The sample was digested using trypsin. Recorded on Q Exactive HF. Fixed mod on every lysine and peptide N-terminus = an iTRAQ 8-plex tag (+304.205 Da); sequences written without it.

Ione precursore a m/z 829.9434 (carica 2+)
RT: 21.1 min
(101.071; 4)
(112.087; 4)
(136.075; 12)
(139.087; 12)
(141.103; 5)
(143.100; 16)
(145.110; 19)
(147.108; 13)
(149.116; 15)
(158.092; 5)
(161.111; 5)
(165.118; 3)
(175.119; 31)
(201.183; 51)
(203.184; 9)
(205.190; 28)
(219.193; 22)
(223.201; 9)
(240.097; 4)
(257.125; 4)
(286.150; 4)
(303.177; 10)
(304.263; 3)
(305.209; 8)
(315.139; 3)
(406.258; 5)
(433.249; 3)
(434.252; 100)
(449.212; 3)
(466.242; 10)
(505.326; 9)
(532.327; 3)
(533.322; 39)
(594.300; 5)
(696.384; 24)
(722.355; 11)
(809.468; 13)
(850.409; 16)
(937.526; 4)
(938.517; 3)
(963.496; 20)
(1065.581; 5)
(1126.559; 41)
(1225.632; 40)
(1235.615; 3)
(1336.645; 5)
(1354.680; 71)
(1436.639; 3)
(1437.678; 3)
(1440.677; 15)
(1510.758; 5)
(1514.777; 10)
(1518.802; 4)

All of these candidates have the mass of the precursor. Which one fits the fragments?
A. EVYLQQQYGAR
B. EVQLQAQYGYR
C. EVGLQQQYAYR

A
Totals of matched b and y ions: 15 for A, 5 for B and 5 for C.

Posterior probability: 99%
What each peak is: 101.071 -> Imm-Q | 112.087 -> Imm-R-NH3 | 136.075 -> Imm-Y | 158.092 -> y1-NH3+ | 175.119 -> y1+ | 257.125 -> internal QQ | 286.150 -> y3-NH3+ | 303.177 -> y3+ | 305.209 -> whole tag | 406.258 -> a1+ | 434.252 -> b1+ | 449.212 -> y4-NH3+ | 466.242 -> y4+ | 505.326 -> a2+ | 533.322 -> b2+ | 594.300 -> y5+ | 696.384 -> b3+ | 722.355 -> y6+ | 809.468 -> b4+ | 850.409 -> y7+ | 937.526 -> b5+ | 963.496 -> y8+ | 1065.581 -> b6+ | 1126.559 -> y9+ | 1225.632 -> y10+